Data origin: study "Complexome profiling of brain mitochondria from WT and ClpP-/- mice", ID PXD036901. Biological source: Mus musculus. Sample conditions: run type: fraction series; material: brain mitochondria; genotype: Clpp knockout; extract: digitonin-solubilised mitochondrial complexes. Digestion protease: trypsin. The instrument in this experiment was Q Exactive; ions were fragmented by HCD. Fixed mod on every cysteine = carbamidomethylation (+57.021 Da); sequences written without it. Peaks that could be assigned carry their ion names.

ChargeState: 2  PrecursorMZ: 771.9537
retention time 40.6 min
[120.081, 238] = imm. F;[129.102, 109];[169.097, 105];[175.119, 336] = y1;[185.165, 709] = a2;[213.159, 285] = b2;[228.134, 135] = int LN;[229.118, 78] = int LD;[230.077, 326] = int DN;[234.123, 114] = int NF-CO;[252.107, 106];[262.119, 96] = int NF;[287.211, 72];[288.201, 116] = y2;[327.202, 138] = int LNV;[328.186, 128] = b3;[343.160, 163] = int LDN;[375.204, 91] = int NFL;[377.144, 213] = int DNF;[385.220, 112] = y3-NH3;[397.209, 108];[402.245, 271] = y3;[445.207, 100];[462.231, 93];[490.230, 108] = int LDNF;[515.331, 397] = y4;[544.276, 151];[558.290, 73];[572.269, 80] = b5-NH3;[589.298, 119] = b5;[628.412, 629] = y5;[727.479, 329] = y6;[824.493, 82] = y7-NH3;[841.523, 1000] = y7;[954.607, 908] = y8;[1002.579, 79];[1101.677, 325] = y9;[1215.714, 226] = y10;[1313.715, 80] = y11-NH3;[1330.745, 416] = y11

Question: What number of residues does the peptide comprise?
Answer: 13 residues in total.

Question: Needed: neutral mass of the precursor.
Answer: The value is 1541.893 Da, the product of (m/z − 1.00728) and 2.

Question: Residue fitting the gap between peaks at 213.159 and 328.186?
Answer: The two peaks differ by 115.027; this matches aspartate (D), residue mass 115.027.

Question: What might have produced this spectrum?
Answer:
* VLDNFLNVLINIR	0.99